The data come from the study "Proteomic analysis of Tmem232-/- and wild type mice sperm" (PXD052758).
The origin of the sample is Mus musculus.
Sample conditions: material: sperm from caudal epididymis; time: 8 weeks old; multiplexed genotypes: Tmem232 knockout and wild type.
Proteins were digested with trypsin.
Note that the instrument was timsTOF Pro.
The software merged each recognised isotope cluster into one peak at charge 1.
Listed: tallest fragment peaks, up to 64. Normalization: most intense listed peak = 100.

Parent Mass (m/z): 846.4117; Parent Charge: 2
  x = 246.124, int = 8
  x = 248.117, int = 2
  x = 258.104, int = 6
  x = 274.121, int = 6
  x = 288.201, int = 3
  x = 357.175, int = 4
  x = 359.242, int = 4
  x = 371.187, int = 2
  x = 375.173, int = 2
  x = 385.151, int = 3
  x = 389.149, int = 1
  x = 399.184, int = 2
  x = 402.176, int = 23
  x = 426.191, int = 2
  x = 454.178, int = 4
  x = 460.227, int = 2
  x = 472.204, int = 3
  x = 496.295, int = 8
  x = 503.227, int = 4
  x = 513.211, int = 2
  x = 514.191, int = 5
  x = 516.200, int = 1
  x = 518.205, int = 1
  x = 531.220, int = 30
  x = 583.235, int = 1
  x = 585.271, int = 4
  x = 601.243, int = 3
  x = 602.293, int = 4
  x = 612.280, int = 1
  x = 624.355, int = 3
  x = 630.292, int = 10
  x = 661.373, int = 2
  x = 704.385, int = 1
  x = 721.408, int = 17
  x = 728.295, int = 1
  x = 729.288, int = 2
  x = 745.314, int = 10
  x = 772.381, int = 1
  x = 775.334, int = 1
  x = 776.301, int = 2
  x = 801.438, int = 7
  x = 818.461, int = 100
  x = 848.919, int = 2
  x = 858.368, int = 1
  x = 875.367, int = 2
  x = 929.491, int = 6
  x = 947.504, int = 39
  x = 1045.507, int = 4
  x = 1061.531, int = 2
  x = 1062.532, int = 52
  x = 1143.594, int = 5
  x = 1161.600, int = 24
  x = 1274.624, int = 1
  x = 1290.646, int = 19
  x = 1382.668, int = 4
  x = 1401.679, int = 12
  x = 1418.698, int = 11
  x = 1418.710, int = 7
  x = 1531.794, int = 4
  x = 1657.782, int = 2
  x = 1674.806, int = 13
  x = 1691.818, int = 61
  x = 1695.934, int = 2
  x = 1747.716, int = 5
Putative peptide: C(cam)LQEVDEPPQHALR
Match confidence: 0.99
Runners-up: nothing close
Chemical formula: C71H114N22O24S
Monoisotopic mass: 1690.8097 Da
Precursor error: -0.5 ppm
Explained intensity: 86%
Cleavages seen: 12 of 13
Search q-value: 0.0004
Source protein: Phosphatidylethanolamine-binding protein 1 (Pebp1, P70296)
Species: Mus musculus
Observed mass: 1690.809 Da
Termini: one end was not made by the enzyme
Order not fixed by the main ion series: L13-R14
What each peak is:
288.201: y2+
359.242: y3+
496.295: y4+
624.355: y5+
721.408: y6+
818.461: y7+
947.504: y8+
1062.532: y9+
1161.600: y10+
1290.646: y11+
1418.698: y12+
1531.794: y13+
274.121: b2+
402.176: b3+
531.220: b4+
630.292: b5+
745.314: b6+
704.385: y6-NH3+
801.438: y7-NH3+
929.491: y8-H2O+
1045.507: y9-NH3+
1143.594: y10-H2O+
1401.679: y12-NH3+
385.151: b3-NH3+
513.211: b4-H2O+
514.191: b4-NH3+
612.280: b5-H2O+
728.295: b6-NH3+
246.124: a2+
503.227: a4+
602.293: a5+
1691.818: precursor+
357.175: int QEV
460.227: int PPQH
472.204: int QEVD